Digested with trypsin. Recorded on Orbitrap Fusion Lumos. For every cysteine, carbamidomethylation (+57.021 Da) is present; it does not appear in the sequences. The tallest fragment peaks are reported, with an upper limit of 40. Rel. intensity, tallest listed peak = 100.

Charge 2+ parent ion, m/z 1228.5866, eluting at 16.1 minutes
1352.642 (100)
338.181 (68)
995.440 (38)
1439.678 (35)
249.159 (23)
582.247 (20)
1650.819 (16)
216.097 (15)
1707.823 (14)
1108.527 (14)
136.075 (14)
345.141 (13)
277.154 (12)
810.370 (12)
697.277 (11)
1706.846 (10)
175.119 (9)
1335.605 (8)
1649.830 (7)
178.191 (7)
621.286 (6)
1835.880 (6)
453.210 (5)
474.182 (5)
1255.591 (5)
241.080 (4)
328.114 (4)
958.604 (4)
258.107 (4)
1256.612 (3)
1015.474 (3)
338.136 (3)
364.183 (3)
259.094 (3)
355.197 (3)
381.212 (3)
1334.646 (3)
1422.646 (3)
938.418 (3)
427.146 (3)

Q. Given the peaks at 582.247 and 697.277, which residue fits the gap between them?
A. The interval measures 115.030 and matches aspartate (D), residue mass 115.027.

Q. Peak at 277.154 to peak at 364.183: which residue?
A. The two peaks differ by 87.029; this matches serine (S), residue mass 87.032.

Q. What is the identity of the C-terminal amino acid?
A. The residue is arginine (R).

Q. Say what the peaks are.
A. 175.12 y1 +R, 338.18 y2 +Y, 453.21 y3 +D, 582.25 y4 +E, 697.28 y5 +D, 938.42 y7 +QL, 995.44 y8 +G, 1108.53 y9 +L, 1255.59 y10 +F, 1352.64 y11 +P, 1439.68 y12 +S, 1706.85 y15 +GPL, 1835.88 y16 +E, 277.15 b2 +YI, 364.18 b3 +S, 621.29 b5 +QE, 1334.65 y11-H2O, 1422.65 y12-NH3, 249.16 a2, 216.10 int(SQ), 241.08 int(EE-H2O), 258.11 int(QE), 259.09 int(EE), 345.14 int(SQE), 355.20 int(GPLS), 474.18 int(SQEE), 136.08 immonium Y

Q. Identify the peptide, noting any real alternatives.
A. YISQEEGPLSPFLGQLDEDYR, high

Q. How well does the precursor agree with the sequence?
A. Compared with the calculated m/z (1228.5844), the error amounts to +1.8 ppm.